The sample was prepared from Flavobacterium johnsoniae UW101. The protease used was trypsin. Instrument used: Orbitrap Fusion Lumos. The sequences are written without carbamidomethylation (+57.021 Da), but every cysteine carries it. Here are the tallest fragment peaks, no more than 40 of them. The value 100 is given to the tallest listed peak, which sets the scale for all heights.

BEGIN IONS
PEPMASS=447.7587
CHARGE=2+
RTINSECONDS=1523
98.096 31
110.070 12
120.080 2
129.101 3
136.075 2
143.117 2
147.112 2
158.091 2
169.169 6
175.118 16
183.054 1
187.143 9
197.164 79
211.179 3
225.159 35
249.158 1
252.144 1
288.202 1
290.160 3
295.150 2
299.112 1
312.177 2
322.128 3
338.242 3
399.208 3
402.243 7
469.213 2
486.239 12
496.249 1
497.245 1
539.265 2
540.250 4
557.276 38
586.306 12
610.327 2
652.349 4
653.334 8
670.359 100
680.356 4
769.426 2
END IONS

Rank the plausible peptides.
(+26.02)-VVIASSHR (very likely)

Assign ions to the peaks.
[(98.096, "a1"), (110.070, "imm(H)"), (158.091, "y1-NH3"), (175.118, "y1"), (197.164, "a2"), (225.159, "b2"), (295.150, "y2-NH3"), (312.177, "y2"), (338.242, "b3"), (399.208, "y3"), (469.213, "y4-NH3"), (486.239, "y4"), (539.265, "y5-H2O"), (540.250, "y5-NH3"), (557.276, "y5"), (652.349, "y6-H2O"), (653.334, "y6-NH3"), (670.359, "y6"), (769.426, "y7")]